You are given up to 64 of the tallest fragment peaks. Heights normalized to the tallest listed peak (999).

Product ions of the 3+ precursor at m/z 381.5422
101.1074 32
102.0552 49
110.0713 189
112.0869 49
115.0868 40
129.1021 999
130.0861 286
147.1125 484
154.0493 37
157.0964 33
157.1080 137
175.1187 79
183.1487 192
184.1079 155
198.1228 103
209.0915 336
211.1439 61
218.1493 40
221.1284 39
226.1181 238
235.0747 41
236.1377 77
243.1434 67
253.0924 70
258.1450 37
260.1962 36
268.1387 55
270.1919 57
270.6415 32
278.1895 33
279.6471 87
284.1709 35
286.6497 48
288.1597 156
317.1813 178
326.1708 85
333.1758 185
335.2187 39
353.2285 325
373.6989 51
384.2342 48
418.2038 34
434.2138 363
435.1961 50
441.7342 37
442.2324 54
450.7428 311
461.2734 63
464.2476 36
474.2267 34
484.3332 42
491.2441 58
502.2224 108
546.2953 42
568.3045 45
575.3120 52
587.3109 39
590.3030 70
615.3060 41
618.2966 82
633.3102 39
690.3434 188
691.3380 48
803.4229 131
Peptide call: NKPLDNKGEK (confident, 99%)
Chemical formula: C48H83N15O17
Error: -3.8 ppm
Intensity explained: 49%
Source protein: E3 ubiquitin-protein ligase RBBP6 (RBBP6, Q7Z6E9)
Residues: 1137-1146
Measured neutral mass: 1141.605 Da
Order not shown by the fragments: N1-K2, G8-E9
Identified fragments: 147.1125 y1; 333.1758 y3; 461.2734 y4; 575.3120 y5; 288.1597 y5^2; 690.3434 y6; 803.4229 y7; 450.7428 y8^2; 243.1434 b2; 568.3045 b5; 129.1021 y1-18; 130.0861 y1-17; 258.1450 y2-18; 279.6471 y5-17^2; 441.7342 y8-18^2; 442.2324 y8-17^2; 226.1181 b2-17; 326.1708 internal-PLD; 101.1074 K immonium; 102.0552 E immonium

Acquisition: The origin of the sample is Homo sapiens. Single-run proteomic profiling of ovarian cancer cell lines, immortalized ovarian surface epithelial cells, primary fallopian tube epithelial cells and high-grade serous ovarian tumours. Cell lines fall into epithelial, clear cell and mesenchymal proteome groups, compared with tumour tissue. The sample: material: cell line; strain: TYKNUCP. Proteolysis was carried out with trypsin. Fragmentation: HCD.